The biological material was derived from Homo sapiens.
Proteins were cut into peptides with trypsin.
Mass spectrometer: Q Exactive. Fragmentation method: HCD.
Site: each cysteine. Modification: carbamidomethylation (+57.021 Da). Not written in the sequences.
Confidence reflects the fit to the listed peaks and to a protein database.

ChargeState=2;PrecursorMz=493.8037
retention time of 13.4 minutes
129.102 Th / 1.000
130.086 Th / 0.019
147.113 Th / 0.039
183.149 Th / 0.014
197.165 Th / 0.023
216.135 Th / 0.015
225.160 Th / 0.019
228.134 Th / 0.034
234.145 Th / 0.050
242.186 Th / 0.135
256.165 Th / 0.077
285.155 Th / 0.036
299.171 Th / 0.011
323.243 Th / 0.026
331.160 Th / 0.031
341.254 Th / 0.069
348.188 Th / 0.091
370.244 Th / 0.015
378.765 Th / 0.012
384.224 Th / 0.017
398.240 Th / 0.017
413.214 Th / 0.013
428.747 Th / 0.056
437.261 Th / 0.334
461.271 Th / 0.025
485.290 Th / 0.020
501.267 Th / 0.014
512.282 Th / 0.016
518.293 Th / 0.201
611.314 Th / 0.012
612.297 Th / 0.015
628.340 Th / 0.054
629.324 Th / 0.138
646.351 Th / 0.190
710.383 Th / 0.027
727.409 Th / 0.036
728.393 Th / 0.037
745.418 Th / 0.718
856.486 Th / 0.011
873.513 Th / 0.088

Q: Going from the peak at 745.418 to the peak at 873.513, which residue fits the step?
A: The difference is 128.095, which corresponds to lysine (K), residue mass 128.095.

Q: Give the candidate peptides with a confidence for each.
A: IKVQGLNSK
Confidence: 99%

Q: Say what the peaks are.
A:
| m/z | ion |
|---|---|
| 147.113 | y1 |
| 234.145 | y2 |
| 348.188 | y3 |
| 461.271 | y4 |
| 518.293 | y5 |
| 646.351 | y6 |
| 745.418 | y7 |
| 873.513 | y8 |
| 437.261 | y8(2+) |
| 242.186 | b2 |
| 341.254 | b3 |
| 129.102 | y1-H2O |
| 130.086 | y1-NH3 |
| 216.135 | y2-H2O |
| 331.160 | y3-NH3 |
| 501.267 | y5-NH3 |
| 628.340 | y6-H2O |
| 629.324 | y6-NH3 |
| 727.409 | y7-H2O |
| 728.393 | y7-NH3 |
| 856.486 | y8-NH3 |
| 428.747 | y8-NH3(2+) |
| 225.160 | b2-NH3 |
| 323.243 | b3-H2O |
| 485.290 | precursor-NH3(2+) |
| 228.134 | int. VQ |
| 285.155 | int. VQG |
| 299.171 | int. QGL |
| 398.240 | int. VQGL |
| 413.214 | int. QGLN |

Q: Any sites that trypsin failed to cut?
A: 1, C-terminal to K2.

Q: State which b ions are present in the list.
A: b2 and b3.